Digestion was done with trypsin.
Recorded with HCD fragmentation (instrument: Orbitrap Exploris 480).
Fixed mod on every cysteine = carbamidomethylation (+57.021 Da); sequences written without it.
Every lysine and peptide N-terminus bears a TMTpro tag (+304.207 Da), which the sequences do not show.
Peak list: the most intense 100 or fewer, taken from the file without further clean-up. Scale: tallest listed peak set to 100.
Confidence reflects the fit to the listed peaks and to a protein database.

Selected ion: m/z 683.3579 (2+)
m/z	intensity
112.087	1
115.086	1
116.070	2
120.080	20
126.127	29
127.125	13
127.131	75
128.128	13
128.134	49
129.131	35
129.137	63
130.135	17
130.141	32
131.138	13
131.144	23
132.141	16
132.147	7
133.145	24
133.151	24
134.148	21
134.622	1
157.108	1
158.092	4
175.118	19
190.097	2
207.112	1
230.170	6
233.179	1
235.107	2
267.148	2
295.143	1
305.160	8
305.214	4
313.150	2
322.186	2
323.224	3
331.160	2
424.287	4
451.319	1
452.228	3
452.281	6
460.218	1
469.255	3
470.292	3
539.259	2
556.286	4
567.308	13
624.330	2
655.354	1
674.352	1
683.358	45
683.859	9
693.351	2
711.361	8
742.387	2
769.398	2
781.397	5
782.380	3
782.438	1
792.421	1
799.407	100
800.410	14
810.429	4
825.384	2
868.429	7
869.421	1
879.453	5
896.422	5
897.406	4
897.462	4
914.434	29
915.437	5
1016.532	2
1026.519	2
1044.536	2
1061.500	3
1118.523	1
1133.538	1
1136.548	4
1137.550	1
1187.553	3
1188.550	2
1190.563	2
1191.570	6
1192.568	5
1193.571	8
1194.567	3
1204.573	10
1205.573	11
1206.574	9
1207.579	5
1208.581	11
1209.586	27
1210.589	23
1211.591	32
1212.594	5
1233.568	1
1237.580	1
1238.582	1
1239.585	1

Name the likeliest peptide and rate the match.
FN[+0.9840]GSVSFFR
Confidence: almost certain

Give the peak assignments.
- y7, 799.407
- tag reporter, 127.131
- tag reporter, 129.137
- tag reporter, 128.134
- precursor(2+), 683.358
- tag reporter, 129.131
- tag reporter, 130.141
- tag reporter, 126.127
- y8, 914.434
- tag reporter, 133.145
- tag reporter, 133.151
- tag reporter, 131.144
- tag reporter, 134.148
- imm F, 120.080
- y1, 175.118
- tag reporter, 130.135
- tag reporter, 132.141
- y7+i, 800.410
- tag reporter, 131.138
- tag reporter, 127.125
- b2, 567.308
- tag reporter, 128.128
- precursor(2+)+i, 683.859
- b4, 711.361
- y2-17, 305.160
- tag reporter, 132.147
- b1, 452.281
- b6-18, 879.453
- y8-18, 896.422
- y8+i, 915.437
- y7-18, 781.397
- intact tag, 305.214
- b6, 897.462
- b5, 810.429
- y8-17, 897.406
- y1-17, 158.092
- a1, 424.287
- y4, 556.286
- y3-17, 452.228
- y3, 469.255
- y7-17, 782.380
- y2, 322.186
- b7-18, 1026.519
- y4-17, 539.259
- b3, 624.330
- b7, 1044.536
- internal FF-28, 267.148
- b4-18, 693.351
- a7, 1016.532
- internal GSVS, 331.160
- internal SF, 235.107
- y6, 742.387
- a5, 782.438
- y5, 655.354
- imm R-17, 112.087
- precursor-18(2+), 674.352
- y1-18, 157.108
- internal FF, 295.143
- b5-18, 792.421
- internal SF-28, 207.112

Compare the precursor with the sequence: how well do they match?
m/z calculated: 683.3597. Resulting error: -2.7 ppm.